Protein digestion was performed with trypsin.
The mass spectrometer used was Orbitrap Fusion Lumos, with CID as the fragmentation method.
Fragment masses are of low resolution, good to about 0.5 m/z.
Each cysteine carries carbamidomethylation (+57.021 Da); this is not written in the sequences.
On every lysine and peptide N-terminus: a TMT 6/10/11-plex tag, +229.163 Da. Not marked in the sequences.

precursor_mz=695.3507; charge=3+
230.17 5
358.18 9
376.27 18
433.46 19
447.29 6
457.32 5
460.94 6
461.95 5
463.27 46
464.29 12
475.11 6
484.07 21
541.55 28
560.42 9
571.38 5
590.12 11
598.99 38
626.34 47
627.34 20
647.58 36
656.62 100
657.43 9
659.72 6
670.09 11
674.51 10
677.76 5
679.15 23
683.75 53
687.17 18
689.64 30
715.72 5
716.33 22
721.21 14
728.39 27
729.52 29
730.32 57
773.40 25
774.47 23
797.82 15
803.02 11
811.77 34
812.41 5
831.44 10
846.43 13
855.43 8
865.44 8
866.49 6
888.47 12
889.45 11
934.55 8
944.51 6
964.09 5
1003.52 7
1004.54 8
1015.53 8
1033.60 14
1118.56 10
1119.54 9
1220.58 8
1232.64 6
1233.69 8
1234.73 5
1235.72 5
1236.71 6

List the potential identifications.
GVNLDHTDDDFYSK
How sure: 0.99
Lower-ranked matches: -

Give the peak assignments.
{"y1": 376.27, "y2": 463.27, "y3": 626.34, "y4": 773.40, "y5": 888.47, "y6": 1003.52, "y7": 1118.56, "y9 2+": 679.15, "b5": 728.39, "b6": 865.44, "b6 2+": 433.46, "b7 2+": 484.07, "b8 2+": 541.55, "b9 2+": 598.99, "b10 2+": 656.62, "b11 2+": 730.32, "b12 2+": 811.77, "a2 or y1-H2O": 358.18, "prec-H2O 3+": 689.64, "y2 13C": 464.29, "y3 13C": 627.34}

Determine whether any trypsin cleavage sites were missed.
No.